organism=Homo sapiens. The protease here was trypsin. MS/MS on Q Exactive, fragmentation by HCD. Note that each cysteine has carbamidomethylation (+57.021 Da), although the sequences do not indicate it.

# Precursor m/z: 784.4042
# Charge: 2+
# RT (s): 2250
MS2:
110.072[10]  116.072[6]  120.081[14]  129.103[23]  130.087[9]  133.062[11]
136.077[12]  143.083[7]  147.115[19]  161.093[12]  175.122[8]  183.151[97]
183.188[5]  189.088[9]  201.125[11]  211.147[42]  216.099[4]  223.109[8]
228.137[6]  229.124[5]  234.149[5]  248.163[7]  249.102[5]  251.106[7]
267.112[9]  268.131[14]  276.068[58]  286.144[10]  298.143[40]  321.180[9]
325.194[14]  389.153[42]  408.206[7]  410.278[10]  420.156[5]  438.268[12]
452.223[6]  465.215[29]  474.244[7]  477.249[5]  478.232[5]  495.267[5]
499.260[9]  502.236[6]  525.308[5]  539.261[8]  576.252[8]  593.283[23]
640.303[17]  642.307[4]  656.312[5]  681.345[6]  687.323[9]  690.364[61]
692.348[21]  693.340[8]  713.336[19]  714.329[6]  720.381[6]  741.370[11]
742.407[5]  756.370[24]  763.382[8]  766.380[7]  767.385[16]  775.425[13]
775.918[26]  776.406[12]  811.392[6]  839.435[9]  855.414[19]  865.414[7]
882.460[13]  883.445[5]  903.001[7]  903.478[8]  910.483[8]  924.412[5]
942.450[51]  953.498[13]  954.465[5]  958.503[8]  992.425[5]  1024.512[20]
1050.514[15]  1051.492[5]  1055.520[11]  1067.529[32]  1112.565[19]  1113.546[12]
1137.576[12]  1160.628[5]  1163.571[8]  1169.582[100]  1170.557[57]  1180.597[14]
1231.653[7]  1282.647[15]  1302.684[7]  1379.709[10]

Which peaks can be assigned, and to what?
| m/z | ion |
|---|---|
| 147.115 | y1 +K |
| 248.163 | y2 +T |
| 465.215 | y4 +GC |
| 593.283 | y5 +Q |
| 692.348 | y6 +V |
| 855.414 | y7 +Y |
| 942.450 | y8 +S |
| 1055.520 | y9 +L |
| 1112.565 | y10 +G |
| 1169.582 | y11 +G |
| 1282.647 | y12 +I |
| 1379.709 | y13 +P |
| 690.364 | y13 2+ |
| 189.088 | b2 +ST |
| 286.144 | b3 +P |
| 1160.628 | b12 |
| 129.103 | y1-H2O |
| 130.087 | y1-NH3 |
| 576.252 | y5-NH3 |
| 681.345 | y13-H2O 2+ |
| 268.131 | b3-H2O |
| 495.267 | b6-H2O |
| 161.093 | a2 |
| 228.137 | int IGG |
| 325.194 | int PIGG |
| 525.308 | int PIGGLS |
| 136.077 | immonium Y |

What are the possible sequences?
STPIGGLSYVQGCTK [near certain]